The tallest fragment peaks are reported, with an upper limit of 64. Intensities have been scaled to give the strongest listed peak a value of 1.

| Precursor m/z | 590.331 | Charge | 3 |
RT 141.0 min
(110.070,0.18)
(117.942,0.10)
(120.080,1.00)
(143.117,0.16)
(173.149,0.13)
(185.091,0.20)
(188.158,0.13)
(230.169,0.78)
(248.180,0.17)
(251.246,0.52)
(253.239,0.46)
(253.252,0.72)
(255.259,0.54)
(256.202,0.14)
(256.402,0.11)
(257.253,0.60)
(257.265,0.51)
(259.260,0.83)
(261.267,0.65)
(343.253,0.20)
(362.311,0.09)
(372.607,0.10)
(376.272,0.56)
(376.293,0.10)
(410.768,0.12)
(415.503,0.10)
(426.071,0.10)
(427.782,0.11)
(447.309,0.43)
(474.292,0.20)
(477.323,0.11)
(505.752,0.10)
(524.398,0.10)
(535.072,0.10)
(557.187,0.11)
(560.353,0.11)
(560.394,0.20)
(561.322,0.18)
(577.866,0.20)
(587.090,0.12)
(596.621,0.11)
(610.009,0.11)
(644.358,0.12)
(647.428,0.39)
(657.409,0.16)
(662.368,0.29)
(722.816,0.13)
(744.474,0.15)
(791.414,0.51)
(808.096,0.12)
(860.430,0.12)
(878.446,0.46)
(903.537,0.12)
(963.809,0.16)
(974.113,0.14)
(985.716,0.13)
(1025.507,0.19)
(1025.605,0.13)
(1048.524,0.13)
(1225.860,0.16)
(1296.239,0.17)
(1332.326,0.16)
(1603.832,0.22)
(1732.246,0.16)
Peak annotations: 376.272 y1 +K[TMT6plex], 447.309 y2 +A, 560.394 y3 +L, 647.428 y4 +S, 744.474 y5 +P, 343.253 b1 +[TMT6plex]-L, 474.292 b2 +M, 561.322 b3 +S, 662.368 b4 +T, 791.414 b5 +E, 878.446 b6 +S, 1025.507 b7 +F, 644.358 b4-H2O, 860.430 b6-H2O, 120.080 imm(F), 230.169 intact tag
Sequence: [TMT6plex]-LMSTESFPSLAK[TMT6plex], probability 0.99
Modifications: a TMT 6/10/11-plex tag on the N-terminus and a TMT 6/10/11-plex tag on K12 | Molecular formula: C74[13C]8H135N15[15N]2O23S | Matched intensity: 36% | Backbone bonds with an ion: 11 of 11 | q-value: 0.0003 | From protein: Small ribosomal subunit protein mS39 (MGAL_10B016684, A0A8B6H645) | Location: 629-640 | Measured neutral mass: 1767.971 Da | Residues the ladder does not order: none

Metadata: Sample source (organism): Mytilus galloprovincialis. Sample conditions: material: oocytes; multiplexed conditions: seawater control, DMSO 1.5 M, ethylene glycol 1.5 M, each cryoprotectant with flash freezing or monitored slow freezing; fraction: 7. Proteins were digested with trypsin. Measured on LTQ Orbitrap Elite.